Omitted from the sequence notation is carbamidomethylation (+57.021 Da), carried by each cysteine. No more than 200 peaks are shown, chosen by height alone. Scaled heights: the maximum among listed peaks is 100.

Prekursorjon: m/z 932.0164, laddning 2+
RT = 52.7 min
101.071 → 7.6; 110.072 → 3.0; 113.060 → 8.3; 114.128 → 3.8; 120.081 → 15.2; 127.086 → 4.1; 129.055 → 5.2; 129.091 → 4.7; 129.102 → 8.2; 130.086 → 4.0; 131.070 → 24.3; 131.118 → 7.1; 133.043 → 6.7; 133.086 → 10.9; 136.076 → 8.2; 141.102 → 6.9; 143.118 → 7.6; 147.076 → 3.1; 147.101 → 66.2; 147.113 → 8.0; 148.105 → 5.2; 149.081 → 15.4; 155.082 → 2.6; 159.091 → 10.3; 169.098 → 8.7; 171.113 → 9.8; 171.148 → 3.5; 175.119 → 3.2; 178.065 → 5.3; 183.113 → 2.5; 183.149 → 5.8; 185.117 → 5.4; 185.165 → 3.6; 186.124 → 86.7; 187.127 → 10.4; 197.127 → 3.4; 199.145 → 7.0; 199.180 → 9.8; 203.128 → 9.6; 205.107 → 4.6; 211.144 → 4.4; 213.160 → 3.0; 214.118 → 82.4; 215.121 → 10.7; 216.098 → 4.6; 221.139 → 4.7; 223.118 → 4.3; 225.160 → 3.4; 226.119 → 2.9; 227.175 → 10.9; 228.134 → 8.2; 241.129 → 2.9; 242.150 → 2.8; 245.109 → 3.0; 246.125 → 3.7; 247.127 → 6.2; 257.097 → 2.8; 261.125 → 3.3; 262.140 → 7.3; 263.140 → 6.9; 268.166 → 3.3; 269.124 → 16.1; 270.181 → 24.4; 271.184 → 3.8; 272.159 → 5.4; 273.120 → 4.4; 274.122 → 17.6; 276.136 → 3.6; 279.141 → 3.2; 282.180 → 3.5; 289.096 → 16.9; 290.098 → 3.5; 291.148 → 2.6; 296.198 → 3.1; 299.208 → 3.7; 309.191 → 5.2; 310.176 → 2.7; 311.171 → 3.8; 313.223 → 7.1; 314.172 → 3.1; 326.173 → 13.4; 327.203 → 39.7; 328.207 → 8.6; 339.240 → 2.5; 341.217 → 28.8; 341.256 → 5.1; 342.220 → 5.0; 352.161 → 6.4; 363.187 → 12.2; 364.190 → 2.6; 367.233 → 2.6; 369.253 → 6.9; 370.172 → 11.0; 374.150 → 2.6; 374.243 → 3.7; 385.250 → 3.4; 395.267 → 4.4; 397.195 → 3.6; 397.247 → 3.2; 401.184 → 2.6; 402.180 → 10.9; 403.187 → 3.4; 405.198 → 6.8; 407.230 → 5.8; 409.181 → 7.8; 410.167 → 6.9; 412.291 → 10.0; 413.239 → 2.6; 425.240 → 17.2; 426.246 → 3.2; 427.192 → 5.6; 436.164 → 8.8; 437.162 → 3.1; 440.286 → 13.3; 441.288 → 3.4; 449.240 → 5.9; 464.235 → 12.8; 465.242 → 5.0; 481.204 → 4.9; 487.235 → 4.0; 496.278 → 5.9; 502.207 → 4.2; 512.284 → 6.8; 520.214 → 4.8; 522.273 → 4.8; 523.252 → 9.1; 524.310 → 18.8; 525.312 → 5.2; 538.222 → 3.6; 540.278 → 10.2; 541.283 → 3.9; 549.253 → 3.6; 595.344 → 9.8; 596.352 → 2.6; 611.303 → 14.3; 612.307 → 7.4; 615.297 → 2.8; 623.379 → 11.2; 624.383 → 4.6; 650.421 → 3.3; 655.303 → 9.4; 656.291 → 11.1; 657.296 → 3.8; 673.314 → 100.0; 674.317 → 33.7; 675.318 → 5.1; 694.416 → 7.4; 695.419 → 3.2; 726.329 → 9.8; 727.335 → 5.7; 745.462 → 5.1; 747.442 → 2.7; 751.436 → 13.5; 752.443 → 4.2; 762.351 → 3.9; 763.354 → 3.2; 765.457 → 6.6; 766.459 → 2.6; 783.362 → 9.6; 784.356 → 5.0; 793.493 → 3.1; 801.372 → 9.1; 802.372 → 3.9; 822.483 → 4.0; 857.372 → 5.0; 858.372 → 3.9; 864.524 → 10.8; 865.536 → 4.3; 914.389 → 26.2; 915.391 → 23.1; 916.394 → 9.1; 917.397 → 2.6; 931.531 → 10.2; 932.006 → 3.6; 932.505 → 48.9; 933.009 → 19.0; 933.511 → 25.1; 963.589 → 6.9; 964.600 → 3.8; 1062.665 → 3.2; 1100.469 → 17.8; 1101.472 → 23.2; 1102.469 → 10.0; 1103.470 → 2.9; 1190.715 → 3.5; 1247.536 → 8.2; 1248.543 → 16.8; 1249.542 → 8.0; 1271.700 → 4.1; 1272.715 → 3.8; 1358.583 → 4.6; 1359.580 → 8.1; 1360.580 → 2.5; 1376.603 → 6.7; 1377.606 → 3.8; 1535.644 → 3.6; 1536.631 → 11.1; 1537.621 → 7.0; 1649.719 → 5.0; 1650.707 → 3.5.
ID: VGLVAPIDVVVQPGNTGLD
Assignment confidence: confident
Chemical formula: C83H139N21O27 | Precursor mass error: +1.8 ppm | Measured neutral mass: 1862.018 Da | Peptide ends: one end was not made by the enzyme
Fragment ions: [(247.127, "y2"), (405.198, "y4"), (673.314, "y7"), (801.372, "y8"), (270.181, "b3"), (369.253, "b4"), (440.286, "b5"), (650.421, "b7"), (765.457, "b8"), (864.524, "b9"), (963.589, "b10"), (1062.665, "b11"), (1190.715, "b12"), (502.207, "y5-NH3"), (655.303, "y7-H2O"), (656.291, "y7-NH3"), (783.362, "y8-H2O"), (747.442, "b8-H2O"), (129.102, "a2"), (341.256, "a4"), (412.291, "a5"), (101.071, "imm Q"), (271.184, "b3 isotope"), (441.288, "b5 isotope"), (657.296, "y7-NH3 isotope"), (674.317, "y7 isotope"), (675.318, "y7 2nd isotope"), (766.459, "b8 isotope"), (802.372, "y8 isotope"), (964.600, "b10 isotope")]

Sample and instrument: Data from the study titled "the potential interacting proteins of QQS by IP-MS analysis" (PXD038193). The specimen is from Arabidopsis thaliana. The study looks for proteins that interact with QQS in Arabidopsis anthers at flower stages 12-15. Anthers from plants overexpressing tagged QQS (35S:QQS-Flag or 35S:QQS-GFP) and from wild type were immunoprecipitated with anti-FLAG or anti-GFP and analysed by MS. Wild type serves as the background control for each tag. Experimental condition: material: anthers; time: flower stage 12-15; genotype: QQS overexpression (35S:QQS-GFP); extract: anti-GFP immunoprecipitation. The enzyme used for digestion was trypsin. Instrument: LTQ, HCD.